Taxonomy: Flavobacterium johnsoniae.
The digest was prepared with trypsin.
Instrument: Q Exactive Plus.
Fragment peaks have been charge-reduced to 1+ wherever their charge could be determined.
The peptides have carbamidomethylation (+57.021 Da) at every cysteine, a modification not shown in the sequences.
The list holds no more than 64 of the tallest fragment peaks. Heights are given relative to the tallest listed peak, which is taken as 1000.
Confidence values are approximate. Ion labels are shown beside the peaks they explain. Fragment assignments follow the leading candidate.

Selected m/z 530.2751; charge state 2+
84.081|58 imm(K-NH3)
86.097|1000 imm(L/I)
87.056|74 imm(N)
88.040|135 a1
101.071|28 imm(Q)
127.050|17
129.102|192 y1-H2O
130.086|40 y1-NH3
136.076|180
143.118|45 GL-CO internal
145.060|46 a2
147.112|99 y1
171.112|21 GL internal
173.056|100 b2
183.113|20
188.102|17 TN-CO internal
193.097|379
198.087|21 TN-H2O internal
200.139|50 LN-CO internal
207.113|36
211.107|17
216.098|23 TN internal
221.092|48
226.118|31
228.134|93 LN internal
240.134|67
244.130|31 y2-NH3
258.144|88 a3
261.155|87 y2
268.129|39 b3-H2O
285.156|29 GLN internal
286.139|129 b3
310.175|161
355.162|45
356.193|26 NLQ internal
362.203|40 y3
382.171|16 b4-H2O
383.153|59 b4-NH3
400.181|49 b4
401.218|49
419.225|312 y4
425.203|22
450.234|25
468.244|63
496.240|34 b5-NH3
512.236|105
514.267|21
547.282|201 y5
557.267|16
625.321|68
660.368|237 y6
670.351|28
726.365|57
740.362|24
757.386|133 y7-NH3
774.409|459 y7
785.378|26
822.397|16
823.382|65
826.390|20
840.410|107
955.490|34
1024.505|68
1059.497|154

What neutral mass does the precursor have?
The calculation (m/z − 1.00728) × 2 returns 1058.536 Da.

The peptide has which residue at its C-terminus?
Lysine (K)

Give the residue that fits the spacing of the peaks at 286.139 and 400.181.
A gap of 114.042 fits asparagine (N), residue mass 114.043.

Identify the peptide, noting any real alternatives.
DGLNLQGTNK
How sure: high, 99%

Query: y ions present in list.
y1, y2, y3, y4, y5, y6 and y7.

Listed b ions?
b2, b3 and b4.

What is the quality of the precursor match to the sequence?
The computed m/z is 530.2751; the error is therefore 0.0 ppm.